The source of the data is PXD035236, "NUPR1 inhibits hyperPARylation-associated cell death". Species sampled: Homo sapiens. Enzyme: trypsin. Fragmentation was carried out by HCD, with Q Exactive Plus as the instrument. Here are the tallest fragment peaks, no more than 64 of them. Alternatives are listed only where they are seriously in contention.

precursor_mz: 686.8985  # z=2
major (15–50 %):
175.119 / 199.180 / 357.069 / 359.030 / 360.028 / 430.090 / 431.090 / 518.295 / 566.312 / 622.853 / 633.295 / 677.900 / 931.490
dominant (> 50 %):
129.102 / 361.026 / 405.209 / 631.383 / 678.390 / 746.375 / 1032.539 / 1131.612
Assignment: KLVTK[Carbamidomethyl]LQNSER
Posterior probability: 0.90
Other possibilities: none in contention
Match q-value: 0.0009
Organism: Homo sapiens
Ions assigned: 1032.539 [y8] | 678.390 [prec-NH3^2] | 746.375 [y6] | 1131.612 [y9] | 633.295 [y5] | 175.119 [y1] | 566.312 [y9^2] | 622.853 [y10^2] | 931.490 [y7] | 677.900 [prec-H2O^2]